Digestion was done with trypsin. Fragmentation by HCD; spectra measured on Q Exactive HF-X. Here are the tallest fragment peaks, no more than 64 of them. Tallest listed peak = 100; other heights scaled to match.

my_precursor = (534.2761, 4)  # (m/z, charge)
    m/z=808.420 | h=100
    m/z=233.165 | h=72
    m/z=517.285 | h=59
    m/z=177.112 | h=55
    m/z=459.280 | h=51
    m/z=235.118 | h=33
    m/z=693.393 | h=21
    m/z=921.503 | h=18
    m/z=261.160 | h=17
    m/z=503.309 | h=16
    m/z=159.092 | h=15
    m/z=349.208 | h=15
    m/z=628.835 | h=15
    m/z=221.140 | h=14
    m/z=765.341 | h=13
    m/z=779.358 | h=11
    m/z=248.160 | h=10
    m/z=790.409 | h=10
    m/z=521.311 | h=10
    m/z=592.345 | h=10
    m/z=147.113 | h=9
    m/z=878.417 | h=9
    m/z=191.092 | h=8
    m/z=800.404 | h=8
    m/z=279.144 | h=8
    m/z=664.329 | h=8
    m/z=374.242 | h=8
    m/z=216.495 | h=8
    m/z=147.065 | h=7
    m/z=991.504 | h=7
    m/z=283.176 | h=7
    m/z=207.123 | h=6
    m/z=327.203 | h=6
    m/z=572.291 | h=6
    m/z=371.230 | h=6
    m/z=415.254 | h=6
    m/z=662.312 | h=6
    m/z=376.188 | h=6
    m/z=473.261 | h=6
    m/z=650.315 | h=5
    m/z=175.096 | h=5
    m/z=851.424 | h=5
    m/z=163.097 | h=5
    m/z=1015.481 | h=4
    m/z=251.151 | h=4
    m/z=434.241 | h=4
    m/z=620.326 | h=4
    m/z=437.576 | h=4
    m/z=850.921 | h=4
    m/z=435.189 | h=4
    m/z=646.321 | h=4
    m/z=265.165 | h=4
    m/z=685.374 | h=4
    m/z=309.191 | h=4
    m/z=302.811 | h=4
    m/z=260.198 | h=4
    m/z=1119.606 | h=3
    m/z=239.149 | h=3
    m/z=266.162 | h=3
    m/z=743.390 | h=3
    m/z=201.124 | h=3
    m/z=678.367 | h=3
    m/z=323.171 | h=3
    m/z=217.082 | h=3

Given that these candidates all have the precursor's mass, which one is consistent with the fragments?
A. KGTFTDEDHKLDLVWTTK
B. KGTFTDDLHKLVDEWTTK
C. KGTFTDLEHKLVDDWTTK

Candidate B.

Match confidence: confident
Peaks accounted for:
147.11  y1
159.09  W immonium
248.16  y2
349.21  y3
434.24  b4
572.29  b10²⁺
620.33  b11-NH3²⁺
628.84  b11²⁺
646.32  y5-H2O
650.32  b6
664.33  y5
678.37  b12²⁺
685.37  y11²⁺
765.34  b7
779.36  y6
800.40  b14²⁺
850.92  y14²⁺
851.42  y14²⁺ 13C
878.42  b8
991.50  y8
1015.48  b9
1119.61  y9
Another precursor seems to contribute: FLDTAFNLK [z=2] - y2 260.20, b2 261.16, y3 374.24, b3 376.19, y4 521.31, y5 592.35, y6 693.39, y7 808.42, y8 921.50